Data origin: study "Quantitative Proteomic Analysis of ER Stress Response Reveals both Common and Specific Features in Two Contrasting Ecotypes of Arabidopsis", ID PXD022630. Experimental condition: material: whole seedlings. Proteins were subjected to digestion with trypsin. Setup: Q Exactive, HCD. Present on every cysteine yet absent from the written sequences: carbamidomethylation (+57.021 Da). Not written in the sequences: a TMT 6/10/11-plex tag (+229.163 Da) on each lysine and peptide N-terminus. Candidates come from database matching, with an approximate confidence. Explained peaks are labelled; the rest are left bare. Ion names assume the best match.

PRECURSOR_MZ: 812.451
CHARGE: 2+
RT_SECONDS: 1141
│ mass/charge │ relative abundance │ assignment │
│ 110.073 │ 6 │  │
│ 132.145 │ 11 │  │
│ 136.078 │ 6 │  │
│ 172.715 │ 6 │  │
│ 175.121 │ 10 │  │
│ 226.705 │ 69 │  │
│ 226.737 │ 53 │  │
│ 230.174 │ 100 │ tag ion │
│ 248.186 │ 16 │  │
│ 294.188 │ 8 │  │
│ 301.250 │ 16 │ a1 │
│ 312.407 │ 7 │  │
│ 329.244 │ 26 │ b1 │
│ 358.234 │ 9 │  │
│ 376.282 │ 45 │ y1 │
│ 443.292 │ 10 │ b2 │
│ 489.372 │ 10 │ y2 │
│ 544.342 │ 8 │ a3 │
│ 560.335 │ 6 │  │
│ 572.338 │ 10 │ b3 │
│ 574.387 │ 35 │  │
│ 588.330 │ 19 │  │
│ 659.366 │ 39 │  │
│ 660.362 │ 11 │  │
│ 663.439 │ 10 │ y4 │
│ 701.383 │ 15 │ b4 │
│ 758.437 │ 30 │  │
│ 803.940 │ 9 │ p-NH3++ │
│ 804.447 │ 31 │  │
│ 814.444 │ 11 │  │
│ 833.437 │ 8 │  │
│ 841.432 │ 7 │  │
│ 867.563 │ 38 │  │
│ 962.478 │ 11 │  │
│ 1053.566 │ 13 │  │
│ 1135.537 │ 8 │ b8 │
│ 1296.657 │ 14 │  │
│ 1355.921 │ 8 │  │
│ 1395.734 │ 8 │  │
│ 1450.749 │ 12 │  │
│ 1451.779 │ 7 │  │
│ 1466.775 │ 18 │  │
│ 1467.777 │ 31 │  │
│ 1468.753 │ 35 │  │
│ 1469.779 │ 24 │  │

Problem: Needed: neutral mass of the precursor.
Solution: Mass (neutral) 1622.887 Da, computed as (m/z − 1.00728) × 2.

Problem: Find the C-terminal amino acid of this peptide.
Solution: K = lysine.

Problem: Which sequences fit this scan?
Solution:
1. VNEEMESSLK (firm)

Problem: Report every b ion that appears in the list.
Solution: b1, b2, b3, b4 and b8.

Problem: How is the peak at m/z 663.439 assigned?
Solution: Peak m/z 663.439 -> y4: the last 4 residues (SSLK), charge 1+.

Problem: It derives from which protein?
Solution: Phenolic glucoside malonyltransferase 1 (PMAT1, Q940Z5), residues 2 to 11 (shared; other genes: 2).

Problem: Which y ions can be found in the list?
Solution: y1, y2 and y4.